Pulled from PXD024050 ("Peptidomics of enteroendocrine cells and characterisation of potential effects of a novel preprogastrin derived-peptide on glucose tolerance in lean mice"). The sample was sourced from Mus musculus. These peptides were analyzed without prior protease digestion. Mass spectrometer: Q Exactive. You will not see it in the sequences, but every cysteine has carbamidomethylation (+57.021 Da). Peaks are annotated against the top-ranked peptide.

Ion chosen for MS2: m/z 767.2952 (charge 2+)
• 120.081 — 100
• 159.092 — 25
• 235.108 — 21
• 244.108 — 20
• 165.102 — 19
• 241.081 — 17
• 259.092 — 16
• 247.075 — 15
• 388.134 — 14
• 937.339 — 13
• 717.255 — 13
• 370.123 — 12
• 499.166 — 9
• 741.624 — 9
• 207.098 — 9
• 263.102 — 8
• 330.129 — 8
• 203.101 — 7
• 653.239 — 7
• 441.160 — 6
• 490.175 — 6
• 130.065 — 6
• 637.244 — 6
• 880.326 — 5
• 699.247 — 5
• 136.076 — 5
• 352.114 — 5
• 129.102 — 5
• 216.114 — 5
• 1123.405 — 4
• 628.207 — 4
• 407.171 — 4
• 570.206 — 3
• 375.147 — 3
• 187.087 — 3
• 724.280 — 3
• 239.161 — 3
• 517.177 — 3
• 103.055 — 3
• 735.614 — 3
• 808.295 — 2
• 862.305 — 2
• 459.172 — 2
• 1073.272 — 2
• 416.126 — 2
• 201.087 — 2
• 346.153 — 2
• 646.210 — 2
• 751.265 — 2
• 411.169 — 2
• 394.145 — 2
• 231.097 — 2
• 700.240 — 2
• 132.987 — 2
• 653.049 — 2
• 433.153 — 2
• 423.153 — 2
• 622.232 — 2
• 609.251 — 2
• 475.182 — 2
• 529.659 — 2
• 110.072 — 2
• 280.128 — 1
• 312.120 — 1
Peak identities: 120.081 (imm F); 159.092 (imm W); 235.108 (int AY); 244.108 (int GW); 165.102 (y1); 241.081 (b2-H2O); 259.092 (b2); 247.075 (int MD); 388.134 (b3); 937.339 (b8); 717.255 (b6); 370.123 (b3-H2O); 499.166 (b4-H2O); 330.129 (int EEA); 490.175 (int GWMD); 880.326 (b7); 699.247 (b6-H2O); 136.076 (imm Y); 216.114 (int GW-CO); 1123.405 (b9); 628.207 (b5-H2O); 407.171 (int YGW); 375.147 (int GWM); 517.177 (b4); 862.305 (b7-H2O); 459.172 (int EEEA); 201.087 (int EA); 646.210 (b5); 411.169 (y3); 231.097 (a2); 433.153 (int WMD); 280.128 (y2); 312.120 (int EEA-H2O)
ID: EEEEEAYGWMDF-(amid) (near certain)
Modifications: amidation on the C-terminus | Formula: C68H88N14O25S | Calculated monoisotopic mass: 1532.5766 Da | Precursor mass error: -0.5 ppm | Explained intensity: 76% | Bond coverage: 10 of 11 | Taxon: Mus musculus | Observed mass: 1532.576 Da | Order not fixed by the main ion series: none